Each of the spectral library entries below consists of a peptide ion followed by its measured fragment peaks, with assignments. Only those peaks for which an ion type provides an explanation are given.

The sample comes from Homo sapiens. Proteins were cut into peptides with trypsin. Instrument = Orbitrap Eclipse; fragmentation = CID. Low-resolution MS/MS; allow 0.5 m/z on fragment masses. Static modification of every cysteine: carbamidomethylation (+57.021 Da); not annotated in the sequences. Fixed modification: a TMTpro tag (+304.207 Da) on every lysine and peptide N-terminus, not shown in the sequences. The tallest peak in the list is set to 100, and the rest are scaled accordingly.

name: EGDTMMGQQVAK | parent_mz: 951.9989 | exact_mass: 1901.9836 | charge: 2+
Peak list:
434.29, 21% b1 / 451.33, 60% y1 / 522.34, 60% y2 / 606.33, 95% b3 / 607.31, 9% b3 iso1 /
621.47, 32% y3 / 707.32, 17% b4 / 732.46, 14% y4-NH3 / 749.46, 29% y4 / 810.41, 9% a5 /
820.44, 13% b5-H2O / 838.44, 61% b5 / 839.51, 11% b5 iso1 / 877.56, 13% y5 / 934.51, 45% y6 /
935.53, 8% y6 iso1 / 943.18, 20% parent-H2O 2+ / 969.45, 34% b6 / 1026.47, 18% b7 / 1065.59, 40% y7 /
1066.65, 11% y7 iso1 / 1154.52, 39% b8 / 1155.55, 9% b8 iso1 / 1196.70, 16% y8 / 1282.58, 54% b9 /
1283.57, 11% b9 iso1 / 1297.69, 100% y9 / 1298.66, 31% y9 iso1 / 1381.66, 79% b10 / 1382.63, 17% b10 iso1 /
1451.68, 10% y11-H2O / 1452.70, 75% b11 / 1453.74, 22% b11 iso1 / 1469.77, 41% y11 / 1470.83, 17% y11 iso1
Confidence: confident, 99%

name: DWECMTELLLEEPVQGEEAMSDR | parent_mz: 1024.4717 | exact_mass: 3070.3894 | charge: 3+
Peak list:
377.18, 8% y3 / 508.19, 5% y4 / 579.27, 6% y5 / 609.91, 12% y11 2+ / 674.52, 6% y12 2+ /
685.51, 51% b8 2+ / 708.26, 6% y6 / 742.07, 100% b9 2+ / 795.42, 7% y14 2+ / 798.62, 68% b10 2+ /
837.26, 6% y7 / 863.11, 43% b11 2+ / 894.36, 22% y8 / 927.64, 13% b12 2+ / 1005.38, 7% y9-NH3 /
1218.47, 57% y11 / 1256.47, 8% b7 / 1257.43, 6% b7 iso1 / 1347.53, 24% y12 / 1348.54, 28% b20 2+ /
1369.53, 11% b8 / 1476.51, 9% y13 / 1482.62, 12% b9 / 1595.76, 9% b10 / 1724.67, 6% b11 /
1853.72, 9% b12 / 1854.73, 11% b12 iso1
Confidence: confident, 99%

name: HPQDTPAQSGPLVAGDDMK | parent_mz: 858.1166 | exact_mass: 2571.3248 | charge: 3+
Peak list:
442.31, 16% b1 / 451.33, 16% y1 / 582.50, 14% y2 / 590.59, 13% b8 2+ / 625.53, 22% y9 2+ /
662.55, 15% b10 2+ / 697.52, 20% y3 or y11 2+ / 711.06, 7% b11 2+ / 761.64, 6% y12 2+ / 767.71, 62% b12 2+ /
782.43, 7% b4 / 794.50, 24% y4-H2O / 795.46, 30% y4-NH3 / 812.46, 11% y4 / 813.42, 6% y4 iso1 /
817.29, 100% b13 2+ / 869.48, 27% y5 / 870.45, 18% y5 iso1 / 883.46, 14% b5 / 884.43, 6% b5 iso1 /
940.47, 50% y6 / 941.48, 35% y6 iso1 / 1039.56, 9% y7 / 1040.52, 7% y7 iso1 / 1052.62, 6% b18-H2O 2+ /
1179.56, 7% b8 / 1180.64, 7% b8 iso1
Confidence: confident, 99%